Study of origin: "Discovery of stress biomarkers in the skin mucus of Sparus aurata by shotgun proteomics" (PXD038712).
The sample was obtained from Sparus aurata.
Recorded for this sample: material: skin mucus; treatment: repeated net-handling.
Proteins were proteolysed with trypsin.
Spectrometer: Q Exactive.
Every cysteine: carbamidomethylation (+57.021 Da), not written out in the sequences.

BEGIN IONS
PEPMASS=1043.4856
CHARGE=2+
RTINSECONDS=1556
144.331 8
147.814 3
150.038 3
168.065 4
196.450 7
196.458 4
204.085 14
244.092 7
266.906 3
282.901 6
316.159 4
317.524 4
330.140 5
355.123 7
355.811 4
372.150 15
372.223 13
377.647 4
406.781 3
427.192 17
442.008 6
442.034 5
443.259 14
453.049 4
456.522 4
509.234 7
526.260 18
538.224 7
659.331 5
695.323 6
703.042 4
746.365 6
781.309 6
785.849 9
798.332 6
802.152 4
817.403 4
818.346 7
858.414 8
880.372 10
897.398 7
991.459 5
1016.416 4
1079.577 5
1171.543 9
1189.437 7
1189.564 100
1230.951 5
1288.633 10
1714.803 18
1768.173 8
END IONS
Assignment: NEQPSNQVPTSSASSEAPQK (prob. 99%)
PTMs: none
Chemical formula: C84H136N26O36
Precursor mass error: -2.1 ppm
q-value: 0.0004
Species: Sparus aurata
Observed mass: 2084.957 Da
Order taken from the database: N1-E2, P4-Q7, P9-T10, S15-E16, P18-K20
Peaks accounted for:
- 1189.564: y12
- 1714.803: y17
- 526.260: int PSNQV
- 427.192: int QPSN
- 372.150: b3
- 443.259: y4
- 372.223: y3
- 1288.633: y13
- 880.372: b8-NH3
- 1171.543: y12-H2O
- 355.123: b3-NH3
- 538.224: b5-H2O
- 244.092: b2
- 897.398: b8
- 798.332: b7
- 746.365: y7
- 781.309: b7-NH3
- 659.331: y6
- 991.459: y10
- 330.140: int SNQ
- 817.403: y8